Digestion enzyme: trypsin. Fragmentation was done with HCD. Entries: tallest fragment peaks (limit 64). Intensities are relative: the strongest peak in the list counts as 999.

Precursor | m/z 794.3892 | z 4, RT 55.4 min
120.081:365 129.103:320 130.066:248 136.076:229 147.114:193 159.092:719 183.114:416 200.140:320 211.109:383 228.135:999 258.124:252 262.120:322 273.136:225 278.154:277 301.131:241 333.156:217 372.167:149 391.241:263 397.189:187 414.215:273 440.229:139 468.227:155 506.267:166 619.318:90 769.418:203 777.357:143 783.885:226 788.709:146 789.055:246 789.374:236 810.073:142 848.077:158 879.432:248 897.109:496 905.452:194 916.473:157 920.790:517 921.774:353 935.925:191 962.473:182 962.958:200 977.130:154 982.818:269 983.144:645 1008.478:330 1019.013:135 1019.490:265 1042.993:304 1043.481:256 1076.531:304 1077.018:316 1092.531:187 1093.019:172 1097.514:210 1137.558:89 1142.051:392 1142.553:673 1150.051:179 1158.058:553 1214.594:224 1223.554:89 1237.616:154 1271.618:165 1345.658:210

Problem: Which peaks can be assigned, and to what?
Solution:
147.114,y1 +K
278.154,y2 +M
391.241,y3 +I
506.267,y4 +D
879.432,y7 +EML
1008.478,y8 +E
1237.616,y10 +TK
619.318,y10++
962.958,y16++
1019.490,y17++ +L
1077.018,y18++ +D
1345.658,y22++
983.144,y24+++ +WA
228.135,b2 +LN
414.215,b3 +W
1137.558,b9
129.103,y1-H2O
1150.051,y19-NH3++
211.109,b2-NH3
397.189,b3-NH3
468.227,b4-NH3
200.140,a2
258.124,WA internal
262.120,FN internal
273.136,NW-CO internal
301.131,NW internal
333.156,AFN internal
372.167,NWA internal
120.081,imm. F
136.076,imm. Y
159.092,imm. W

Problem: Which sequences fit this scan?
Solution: LNWAFNLYDLNKDGC[Carbamidomethyl]ITKEEMLDIMK (prob. 0.99)